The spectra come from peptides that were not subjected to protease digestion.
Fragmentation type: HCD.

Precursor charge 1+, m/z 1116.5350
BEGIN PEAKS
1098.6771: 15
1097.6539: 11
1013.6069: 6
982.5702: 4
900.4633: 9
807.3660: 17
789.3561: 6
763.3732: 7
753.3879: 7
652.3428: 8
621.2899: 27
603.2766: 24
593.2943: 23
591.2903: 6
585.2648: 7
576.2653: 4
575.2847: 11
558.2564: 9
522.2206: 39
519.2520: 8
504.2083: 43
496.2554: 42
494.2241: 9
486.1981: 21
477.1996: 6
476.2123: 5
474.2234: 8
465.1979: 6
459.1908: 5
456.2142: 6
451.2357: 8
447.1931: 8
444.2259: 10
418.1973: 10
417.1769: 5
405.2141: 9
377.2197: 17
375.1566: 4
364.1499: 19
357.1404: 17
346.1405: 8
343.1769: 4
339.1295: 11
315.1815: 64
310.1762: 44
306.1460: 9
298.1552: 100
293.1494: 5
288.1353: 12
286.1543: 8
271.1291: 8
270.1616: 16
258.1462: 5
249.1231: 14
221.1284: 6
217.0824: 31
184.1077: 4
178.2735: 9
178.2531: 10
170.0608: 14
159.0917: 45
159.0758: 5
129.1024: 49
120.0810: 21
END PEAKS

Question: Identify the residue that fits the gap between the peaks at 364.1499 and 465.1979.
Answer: The separation is 101.0480, consistent with threonine (T) at residue mass 101.0477.

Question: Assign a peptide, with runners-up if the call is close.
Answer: {"SEFTGVWKY": "99%"}

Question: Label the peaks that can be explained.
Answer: y2 at 310.1762, y3 at 496.2554, y5 at 652.3428, y6 at 753.3879, y7 at 900.4633, b2 at 217.0824, b3 at 364.1499, b4 at 465.1979, b5 at 522.2206, b6 at 621.2899, b7 at 807.3660, b4-H2O at 447.1931, b5-H2O at 504.2083, b6-H2O at 603.2766, b7-H2O at 789.3561, a5 at 494.2241, a6 at 593.2943, internal-TGV at 258.1462, internal-FTG-H2O at 288.1353, internal-FTG at 306.1460, internal-GVW at 343.1769, internal-FTGV at 405.2141, internal-TGVW at 444.2259, imm F at 120.0810, imm W at 159.0917

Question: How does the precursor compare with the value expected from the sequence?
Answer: Expected m/z 1116.5360; deviation -0.9 ppm.